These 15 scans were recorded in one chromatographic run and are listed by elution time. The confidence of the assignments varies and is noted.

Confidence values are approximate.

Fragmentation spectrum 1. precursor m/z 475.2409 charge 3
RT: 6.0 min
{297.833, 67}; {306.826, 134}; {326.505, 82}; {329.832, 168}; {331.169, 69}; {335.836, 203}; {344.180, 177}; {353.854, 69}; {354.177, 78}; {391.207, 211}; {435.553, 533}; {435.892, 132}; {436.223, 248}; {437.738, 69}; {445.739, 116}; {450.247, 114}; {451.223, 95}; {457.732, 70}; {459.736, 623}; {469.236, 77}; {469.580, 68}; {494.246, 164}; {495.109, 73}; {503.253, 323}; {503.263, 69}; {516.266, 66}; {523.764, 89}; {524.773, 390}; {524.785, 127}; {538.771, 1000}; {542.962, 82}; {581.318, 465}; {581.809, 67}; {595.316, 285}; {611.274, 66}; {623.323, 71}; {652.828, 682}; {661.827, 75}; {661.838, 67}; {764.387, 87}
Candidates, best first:
1) GRGREPGAHSALDT (0.90)
Elemental formula: C57H94N22O21 | Protein: Secretogranin-1 (Chgb, P16014) | Neutral mass: 1422.701 Da
Peak annotations:
ion	m/z
b_8^2	391.207
b_9^2 +H	459.736
b_10^2 +S	503.253
b_11^2 +A	538.771
b_12^2 +L	595.316
b_13^2 +D	652.828
b_8-NH3	764.387
b_9-NH3^2	451.223
b_10-H2O^2	494.246
precursor-H2O^3	469.236

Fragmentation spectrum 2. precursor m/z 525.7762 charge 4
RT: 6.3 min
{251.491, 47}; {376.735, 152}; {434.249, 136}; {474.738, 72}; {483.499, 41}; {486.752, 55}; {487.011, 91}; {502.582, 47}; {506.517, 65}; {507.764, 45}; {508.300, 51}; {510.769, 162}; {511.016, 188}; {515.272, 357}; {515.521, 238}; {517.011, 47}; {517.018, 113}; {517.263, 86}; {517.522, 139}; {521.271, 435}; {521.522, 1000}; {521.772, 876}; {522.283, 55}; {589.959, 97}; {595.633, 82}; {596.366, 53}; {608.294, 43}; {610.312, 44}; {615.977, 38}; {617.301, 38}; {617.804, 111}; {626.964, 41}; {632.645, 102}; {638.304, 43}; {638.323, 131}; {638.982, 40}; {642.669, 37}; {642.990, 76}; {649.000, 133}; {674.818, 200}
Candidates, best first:
1) GLQYRGRGSEEDRAPRPR (0.90)
Elemental formula: C86H142N34O28 | Protein: Secretogranin-1 (Chgb, P16014) | Neutral mass: 2099.076 Da
Peak annotations:
ion	m/z
y_5	596.366
y_6^2 +R	376.735
y_6^3	251.491
y_7^2 +D	434.249
b_11^2	617.301
b_12^2 +D	674.818
b_16^3	610.312
b_17^3 +P	642.669
y_4-NH3	508.300
b_11-H2O^2	608.294
precursor-H2O^4	521.271
precursor-NH3^4	521.522
precursor-NH3^4 13C	521.772

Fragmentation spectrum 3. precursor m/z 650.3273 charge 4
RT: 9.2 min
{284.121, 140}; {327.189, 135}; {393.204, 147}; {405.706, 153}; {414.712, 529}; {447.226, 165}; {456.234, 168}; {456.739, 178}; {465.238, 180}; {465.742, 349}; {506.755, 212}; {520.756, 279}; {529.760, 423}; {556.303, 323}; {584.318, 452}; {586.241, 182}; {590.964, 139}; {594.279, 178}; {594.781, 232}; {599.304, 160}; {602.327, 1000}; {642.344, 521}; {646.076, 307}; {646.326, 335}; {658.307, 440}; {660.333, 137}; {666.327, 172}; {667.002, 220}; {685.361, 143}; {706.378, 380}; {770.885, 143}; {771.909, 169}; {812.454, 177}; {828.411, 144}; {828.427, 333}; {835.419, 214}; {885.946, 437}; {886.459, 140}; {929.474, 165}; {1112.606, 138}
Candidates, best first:
1) RKESTPETEEGAPTTSEEKKPIPG (0.90)
Elemental formula: C109H180N30O43 | Protein: Small muscular protein (Smpx, Q9DC77) | Neutral mass: 2597.280 Da
Peak annotations:
ion	m/z
y_12^2	642.344
y_14^2 +GA	706.378
y_15^2 +E	770.885
y_16^2 +E	835.419
y_17^2 +T	885.946
y_17^3	590.964
y_19^3 +PE	666.327
b_5	602.327
b_7 +PE	828.427
b_7^2	414.712
b_8 +T	929.474
b_8^2	465.238
b_9^2 +E	529.760
b_10^2 +E	594.279
b_12^2 +GA	658.307
b_5-H2O	584.318
b_7-H2O^2	405.706
b_8-H2O^2	456.234
b_9-H2O^2	520.756
precursor-NH3^4	646.076
b_8-H2O^2 13C	456.739
b_10^2 13C	594.781
precursor-NH3^4 13C	646.326

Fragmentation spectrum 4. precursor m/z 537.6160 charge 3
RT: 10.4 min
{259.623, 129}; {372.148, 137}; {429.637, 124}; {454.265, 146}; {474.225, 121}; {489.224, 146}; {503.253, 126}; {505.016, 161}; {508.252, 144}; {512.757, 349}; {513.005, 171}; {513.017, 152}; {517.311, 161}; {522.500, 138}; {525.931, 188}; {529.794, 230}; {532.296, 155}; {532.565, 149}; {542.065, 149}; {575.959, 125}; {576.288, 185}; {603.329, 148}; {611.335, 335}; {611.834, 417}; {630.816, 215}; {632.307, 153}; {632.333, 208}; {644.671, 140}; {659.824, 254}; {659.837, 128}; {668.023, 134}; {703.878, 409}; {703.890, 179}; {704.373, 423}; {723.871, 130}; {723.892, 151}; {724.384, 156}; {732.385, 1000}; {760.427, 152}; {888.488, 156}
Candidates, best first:
1) FGGQYGIQKDRVDK (0.99)
Elemental formula: C71H111N21O22 | Protein: Hematopoietic lineage cell-specific protein (Hcls1, P49710) | Neutral mass: 1609.826 Da
Peak annotations:
ion	m/z
y_4	517.311
y_5 +D	632.333
y_6 +K	760.427
y_7 +Q	888.488
y_9^2 +GI	529.794
y_10^2 +Y	611.335
y_12^2 +GQ	703.878
y_13^2 +G	732.385
b_13-H2O^2	723.871
y_10^2 13C	611.834
y_12^2 13C	704.373

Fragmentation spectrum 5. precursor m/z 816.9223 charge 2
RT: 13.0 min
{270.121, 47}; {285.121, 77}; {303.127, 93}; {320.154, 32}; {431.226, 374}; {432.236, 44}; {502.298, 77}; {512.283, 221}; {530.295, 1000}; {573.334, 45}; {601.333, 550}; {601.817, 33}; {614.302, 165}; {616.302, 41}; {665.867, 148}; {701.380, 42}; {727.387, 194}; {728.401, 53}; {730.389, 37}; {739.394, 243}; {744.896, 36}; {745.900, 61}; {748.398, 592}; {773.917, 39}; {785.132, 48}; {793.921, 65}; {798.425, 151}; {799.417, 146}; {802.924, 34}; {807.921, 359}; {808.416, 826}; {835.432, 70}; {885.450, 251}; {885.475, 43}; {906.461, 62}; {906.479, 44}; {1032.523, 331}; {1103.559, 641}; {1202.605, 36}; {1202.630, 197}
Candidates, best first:
1) SGSAKVAFSAIRSTNH (0.99)
Elemental formula: C69H113N23O23 | Protein: Cerebellin-1 (Cbln1, Q9R171) | Neutral mass: 1631.830 Da
Peak annotations:
ion	m/z
y_2 +NH	270.121
y_5 +RST	614.302
y_6 +I	727.387
y_7 +A	798.425
y_8 +S	885.450
y_9 +F	1032.523
y_10 +A	1103.559
y_11 +V	1202.630
y_11^2	601.817
y_12^2 +K	665.867
y_13^2 +A	701.380
y_14^2 +S	744.896
b_4	303.127
b_5 +K	431.226
b_6 +V	530.295
b_7 +A	601.333
b_8 +F	748.398
b_9 +S	835.432
b_10 +A	906.461
b_15^2	739.394
b_4-H2O	285.121
b_6-H2O	512.283
b_8-H2O	730.389
a_6	502.298
a_7	573.334
precursor-H2O^2	807.921
precursor-NH3^2	808.416

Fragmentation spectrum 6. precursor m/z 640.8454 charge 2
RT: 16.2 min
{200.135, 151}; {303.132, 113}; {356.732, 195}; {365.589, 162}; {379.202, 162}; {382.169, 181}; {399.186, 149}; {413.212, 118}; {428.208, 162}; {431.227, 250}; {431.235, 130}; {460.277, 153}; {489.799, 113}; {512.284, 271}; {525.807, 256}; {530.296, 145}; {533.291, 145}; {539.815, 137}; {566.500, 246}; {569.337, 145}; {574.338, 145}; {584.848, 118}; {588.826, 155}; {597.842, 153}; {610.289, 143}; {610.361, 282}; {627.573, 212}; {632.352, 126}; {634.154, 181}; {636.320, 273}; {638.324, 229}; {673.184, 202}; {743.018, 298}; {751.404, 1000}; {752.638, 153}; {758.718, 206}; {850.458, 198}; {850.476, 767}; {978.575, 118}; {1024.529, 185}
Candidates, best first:
1) SGSAKVAFSAIRS (0.90)
Elemental formula: C55H93N17O18 | Protein: Cerebellin-1 (Cbln1, Q9R171) | Neutral mass: 1279.676 Da
Peak annotations:
ion	m/z
y_7	751.404
y_8 +V	850.476
y_9 +K	978.575
y_9^2	489.799
b_4	303.132
b_5 +K	431.227
b_6 +V	530.296
y_12-NH3^2	588.826
b_5-H2O	413.212
b_6-H2O	512.284

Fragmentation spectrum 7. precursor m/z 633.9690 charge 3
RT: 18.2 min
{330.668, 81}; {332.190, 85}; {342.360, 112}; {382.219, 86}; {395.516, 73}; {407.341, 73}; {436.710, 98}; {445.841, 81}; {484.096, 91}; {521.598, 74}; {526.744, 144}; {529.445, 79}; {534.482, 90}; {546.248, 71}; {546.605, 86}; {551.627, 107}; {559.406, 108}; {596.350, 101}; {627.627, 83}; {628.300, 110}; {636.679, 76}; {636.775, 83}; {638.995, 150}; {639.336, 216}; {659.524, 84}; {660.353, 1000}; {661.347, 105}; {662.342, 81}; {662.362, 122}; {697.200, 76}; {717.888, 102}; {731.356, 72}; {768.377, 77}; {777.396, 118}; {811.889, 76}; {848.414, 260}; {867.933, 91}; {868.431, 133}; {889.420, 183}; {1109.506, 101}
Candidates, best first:
1) KGASQAGMTGYGMPRQIM(ox) (0.90)
Elemental formula: C78H130N24O25S3 | Protein: Transgelin-3 (Tagln3, Q9R1Q8) | Neutral mass: 1898.885 Da
Peak annotations:
ion	m/z
y_5	660.353
y_7 +GM	848.414
b_8	731.356
b_10 +TG	889.420
b_11^2 +Y	526.744
b_12 +G	1109.506
b_17^2	867.933
y_5-CH4SO	596.350
b_12-H2O^2	546.248
precursor-NH3^3	628.300
internal-PRQ	382.219
b_17^2 13C	868.431

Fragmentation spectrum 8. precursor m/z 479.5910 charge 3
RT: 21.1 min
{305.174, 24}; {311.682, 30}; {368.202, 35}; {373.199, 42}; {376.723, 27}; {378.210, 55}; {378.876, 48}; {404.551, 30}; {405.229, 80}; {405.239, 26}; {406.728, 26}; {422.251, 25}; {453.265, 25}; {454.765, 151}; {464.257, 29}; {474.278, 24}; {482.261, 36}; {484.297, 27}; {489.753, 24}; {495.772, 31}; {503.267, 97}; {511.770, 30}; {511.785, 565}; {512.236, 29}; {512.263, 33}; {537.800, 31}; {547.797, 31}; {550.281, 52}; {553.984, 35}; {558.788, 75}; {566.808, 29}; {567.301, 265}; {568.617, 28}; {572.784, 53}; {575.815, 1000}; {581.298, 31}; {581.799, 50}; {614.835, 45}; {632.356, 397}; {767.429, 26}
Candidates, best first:
1) (ac)-MIQNVGNHLRRG (0.99)
Elemental formula: C59H101N23O17S | Protein: Acyl-coenzyme A thioesterase 11 (Acot11, Q8VHQ9) | Neutral mass: 1435.751 Da
Peak annotations:
ion	m/z
y_7^2	405.229
y_8^2 +V	454.765
y_9^2 +N	511.785
y_10^2 +Q	575.815
y_11^2 +I	632.356
y_4-NH3	484.297
y_6-NH3^2	368.202
y_9-NH3^2	503.267
y_10-NH3^2	567.301

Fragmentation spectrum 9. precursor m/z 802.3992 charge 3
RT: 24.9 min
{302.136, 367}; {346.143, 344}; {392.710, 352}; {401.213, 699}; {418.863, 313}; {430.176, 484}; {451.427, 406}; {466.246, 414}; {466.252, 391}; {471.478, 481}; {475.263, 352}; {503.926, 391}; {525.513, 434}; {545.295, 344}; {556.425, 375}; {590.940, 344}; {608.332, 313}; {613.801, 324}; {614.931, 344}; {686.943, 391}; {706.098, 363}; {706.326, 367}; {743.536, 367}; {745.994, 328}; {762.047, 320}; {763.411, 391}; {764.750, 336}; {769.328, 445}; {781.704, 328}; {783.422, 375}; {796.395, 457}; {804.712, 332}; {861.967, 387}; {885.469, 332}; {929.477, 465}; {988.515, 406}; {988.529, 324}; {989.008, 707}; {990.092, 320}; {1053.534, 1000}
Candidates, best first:
1) NWEYLGKQLQSEQPQTAAARS (0.90)
Elemental formula: C104H161N31O35 | Protein: V-type proton ATPase subunit H (Atp6v1h, Q8BVE3) | Neutral mass: 2404.176 Da
Peak annotations:
ion	m/z
y_5	475.263
y_8^2 +PQT	401.213
y_9 +Q	929.477
y_18^2	988.515
b_3 +NWE	430.176
b_5 +YL	706.326
y_8-H2O	783.422
precursor-H2O^3	796.395
y_18^2 13C	989.008

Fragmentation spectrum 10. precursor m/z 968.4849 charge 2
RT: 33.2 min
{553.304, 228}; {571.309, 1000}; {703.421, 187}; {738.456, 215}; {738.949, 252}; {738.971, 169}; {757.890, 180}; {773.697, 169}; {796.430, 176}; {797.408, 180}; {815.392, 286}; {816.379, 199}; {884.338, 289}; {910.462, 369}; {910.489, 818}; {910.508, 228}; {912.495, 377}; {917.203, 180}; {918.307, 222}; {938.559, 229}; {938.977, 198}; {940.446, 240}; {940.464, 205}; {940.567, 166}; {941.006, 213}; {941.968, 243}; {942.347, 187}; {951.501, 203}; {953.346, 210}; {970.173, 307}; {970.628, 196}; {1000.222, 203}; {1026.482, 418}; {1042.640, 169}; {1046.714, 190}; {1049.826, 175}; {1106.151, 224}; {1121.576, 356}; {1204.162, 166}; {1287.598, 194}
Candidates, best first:
1) LSLQEPELPNPPQASAASS (0.60)
Neutral mass: 1934.955 Da
Peak annotations:
ion	m/z
y_9	815.392
y_11 +PN	1026.482
b_5	571.309
b_7 +PE	797.408
b_8 +L	910.489
b_10 +PN	1121.576
b_5-H2O	553.304

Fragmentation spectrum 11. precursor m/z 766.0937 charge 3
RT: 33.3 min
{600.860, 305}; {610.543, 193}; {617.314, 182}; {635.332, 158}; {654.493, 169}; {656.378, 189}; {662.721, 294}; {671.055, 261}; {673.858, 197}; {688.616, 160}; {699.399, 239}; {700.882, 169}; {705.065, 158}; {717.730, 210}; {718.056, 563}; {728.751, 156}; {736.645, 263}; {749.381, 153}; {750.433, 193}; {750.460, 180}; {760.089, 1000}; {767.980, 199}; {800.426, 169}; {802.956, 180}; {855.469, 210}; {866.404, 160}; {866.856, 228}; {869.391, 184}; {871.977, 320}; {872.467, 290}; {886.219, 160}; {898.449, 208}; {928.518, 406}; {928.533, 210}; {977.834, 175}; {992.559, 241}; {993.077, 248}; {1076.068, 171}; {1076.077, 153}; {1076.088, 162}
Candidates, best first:
1) (ac)-AAQKINEGLEHLAKAEKYLK (0.90)
Elemental formula: C103H170N28O31 | Protein: Gamma-soluble NSF attachment protein (Napg, Q9CWZ7) | Neutral mass: 2295.259 Da
Peak annotations:
ion	m/z
y_10^2	600.860
y_13^2 +GLE	750.433
y_15^2 +NE	871.977
y_16^2 +I	928.518
y_17^2 +K	992.559
b_11^2	617.314
b_12^2 +L	673.858
y_11-H2O^2	656.378
b_15-NH3^2	800.426
precursor-H2O^3	760.089

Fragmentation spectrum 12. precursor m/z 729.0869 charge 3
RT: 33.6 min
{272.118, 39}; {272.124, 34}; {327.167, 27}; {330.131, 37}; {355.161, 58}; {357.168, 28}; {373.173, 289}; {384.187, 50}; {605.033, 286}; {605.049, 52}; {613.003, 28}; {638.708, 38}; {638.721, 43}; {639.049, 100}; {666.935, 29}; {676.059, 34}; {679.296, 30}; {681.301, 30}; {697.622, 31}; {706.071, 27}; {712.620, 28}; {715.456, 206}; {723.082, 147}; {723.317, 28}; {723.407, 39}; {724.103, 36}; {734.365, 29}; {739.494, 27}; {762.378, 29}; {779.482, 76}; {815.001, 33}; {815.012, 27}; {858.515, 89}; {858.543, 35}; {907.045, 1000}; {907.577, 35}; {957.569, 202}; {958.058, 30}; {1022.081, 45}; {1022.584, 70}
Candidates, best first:
1) AAETPSAQPPQPLQRRVLLL (0.90)
Elemental formula: C97H165N29O28 | Protein: Serine/threonine-protein kinase WNK2 (Wnk2, Q3UH66) | Neutral mass: 2184.239 Da
Peak annotations:
ion	m/z
y_11^2	666.935
y_12^2 +P	715.456
y_13^2 +Q	779.482
y_14^2 +A	815.001
y_15^2 +S	858.515
y_16^2 +P	907.045
y_17^2 +T	957.569
y_18^2 +E	1022.081
b_3 +AAE	272.124
b_4 +T	373.173
b_4-H2O	355.161
precursor-H2O^3	723.082
precursor-NH3^3	723.407
internal-PSAQ	384.187
y_18^2 13C	1022.584

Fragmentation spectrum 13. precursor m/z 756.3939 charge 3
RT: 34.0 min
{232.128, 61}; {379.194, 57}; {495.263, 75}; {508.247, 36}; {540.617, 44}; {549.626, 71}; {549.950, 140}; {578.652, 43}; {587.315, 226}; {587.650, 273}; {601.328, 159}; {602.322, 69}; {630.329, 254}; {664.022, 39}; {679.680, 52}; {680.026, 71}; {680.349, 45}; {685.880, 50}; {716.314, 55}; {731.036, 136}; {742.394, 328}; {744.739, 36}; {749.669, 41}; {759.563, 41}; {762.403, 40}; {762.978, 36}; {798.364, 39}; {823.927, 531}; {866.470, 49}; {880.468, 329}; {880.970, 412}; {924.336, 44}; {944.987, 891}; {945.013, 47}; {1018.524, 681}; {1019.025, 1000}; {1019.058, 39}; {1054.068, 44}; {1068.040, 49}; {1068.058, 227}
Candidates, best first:
1) TVQRTGRTGMLPANYIEFVN (0.90)
Elemental formula: C99H159N29O30S | Protein: LIM zinc-binding domain-containing Nebulette (Nebl, Q9DC07) | Neutral mass: 2266.160 Da
Peak annotations:
ion	m/z
y_2 +VN	232.128
y_3 +F	379.194
b_11^2	601.328
b_14^2 +PAN	742.394
b_15^2 +Y	823.927
b_16^2 +I	880.468
b_17^2 +E	944.987
b_18^2 +F	1018.524
b_19^2 +V	1068.058
b_16^2 13C	880.970
b_18^2 13C	1019.025

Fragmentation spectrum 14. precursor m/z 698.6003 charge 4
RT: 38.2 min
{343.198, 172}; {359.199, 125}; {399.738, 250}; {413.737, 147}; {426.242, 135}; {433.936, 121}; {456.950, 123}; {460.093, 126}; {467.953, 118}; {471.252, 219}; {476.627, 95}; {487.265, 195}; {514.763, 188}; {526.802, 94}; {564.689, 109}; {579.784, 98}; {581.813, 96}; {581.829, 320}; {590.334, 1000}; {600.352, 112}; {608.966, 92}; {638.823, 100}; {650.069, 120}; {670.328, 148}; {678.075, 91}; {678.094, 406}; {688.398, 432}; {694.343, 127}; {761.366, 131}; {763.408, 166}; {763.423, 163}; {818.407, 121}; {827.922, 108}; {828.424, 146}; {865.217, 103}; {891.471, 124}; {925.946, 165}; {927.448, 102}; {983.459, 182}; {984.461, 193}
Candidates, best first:
1) RNKAGWLDSELNMFTHQYLQPSR (0.90)
Elemental formula: C123H187N37O36S | Protein: Mitofusin-2 (Mfn2, Q80U63) | Neutral mass: 2790.372 Da
Peak annotations:
ion	m/z
y_3 +PSR	359.199
y_4 +Q	487.265
y_5 +L	600.352
y_6 +Y	763.408
y_7 +Q	891.471
y_10^2 +FTH	638.823
y_12^2 +NM	761.366
y_15^2 +SEL	925.946
y_16^2 +D	983.459
b_7^2	413.737
b_8^2 +D	471.252
b_9^2 +S	514.763
precursor-NH3^4	694.343

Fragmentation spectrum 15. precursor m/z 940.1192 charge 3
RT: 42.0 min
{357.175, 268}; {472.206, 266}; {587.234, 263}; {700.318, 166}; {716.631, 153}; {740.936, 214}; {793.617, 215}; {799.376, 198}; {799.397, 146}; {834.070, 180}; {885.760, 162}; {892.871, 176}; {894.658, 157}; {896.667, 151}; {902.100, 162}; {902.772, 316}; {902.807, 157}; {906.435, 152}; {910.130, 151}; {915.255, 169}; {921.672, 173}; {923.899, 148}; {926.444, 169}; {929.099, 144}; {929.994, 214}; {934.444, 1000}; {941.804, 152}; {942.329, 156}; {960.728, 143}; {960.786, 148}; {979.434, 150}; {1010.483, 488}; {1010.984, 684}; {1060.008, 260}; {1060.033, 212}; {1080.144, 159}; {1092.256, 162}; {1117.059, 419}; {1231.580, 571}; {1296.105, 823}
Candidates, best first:
1) NLEDDIVFNTFRMGKAFQKEDTAE (0.90)
Elemental formula: C123H188N32O42S | Protein: Pro-MCH (Pmch, P56942) | Neutral mass: 2817.336 Da
Peak annotations:
ion	m/z
y_17^2	1010.483
y_18^2 +V	1060.008
y_21^2 +DDI	1231.580
y_22^2 +E	1296.105
y_23^3 +L	902.100
b_3 +NLE	357.175
b_4 +D	472.206
b_5 +D	587.234
b_6 +I	700.318
b_7 +V	799.376
b_16^2	926.444
precursor-NH3^3	934.444
y_17^2 13C	1010.984

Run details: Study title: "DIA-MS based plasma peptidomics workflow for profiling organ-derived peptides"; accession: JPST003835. This one is from Mus musculus. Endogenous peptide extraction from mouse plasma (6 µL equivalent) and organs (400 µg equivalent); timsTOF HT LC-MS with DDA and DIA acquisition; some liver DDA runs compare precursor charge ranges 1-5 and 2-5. Sample details: material: cerebellum; extract: endogenous peptide extract. Sample preparation did not include digestion with a protease. MS instrument: timsTOF HT.